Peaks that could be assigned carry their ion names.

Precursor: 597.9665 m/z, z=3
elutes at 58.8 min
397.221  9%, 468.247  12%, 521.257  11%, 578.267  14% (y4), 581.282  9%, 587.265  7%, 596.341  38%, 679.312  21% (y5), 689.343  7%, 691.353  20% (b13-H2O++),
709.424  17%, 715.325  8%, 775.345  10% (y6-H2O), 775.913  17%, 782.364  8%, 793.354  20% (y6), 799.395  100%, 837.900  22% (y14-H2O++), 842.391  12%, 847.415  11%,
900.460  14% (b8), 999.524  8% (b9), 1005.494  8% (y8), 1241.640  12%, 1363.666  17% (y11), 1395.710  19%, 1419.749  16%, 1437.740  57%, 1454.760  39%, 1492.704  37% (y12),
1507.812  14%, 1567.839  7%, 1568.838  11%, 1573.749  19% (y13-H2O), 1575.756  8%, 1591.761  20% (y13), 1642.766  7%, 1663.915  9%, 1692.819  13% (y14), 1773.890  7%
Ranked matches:
- VTVEDKDLVNTANW[+31.9898]R | fairly high, 85%
Modifications: dioxidation on W14
Precursor mass error: -1.2 ppm
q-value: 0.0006
Species: Homo sapiens
Order taken from the database: D5-D7, A12-R15

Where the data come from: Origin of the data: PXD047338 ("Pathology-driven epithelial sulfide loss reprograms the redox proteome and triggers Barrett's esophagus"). Organism(s): Homo sapiens. Sample details: material: esophageal biopsy. Protease for the digest: trypsin. MS instrument: timsTOF Pro 2.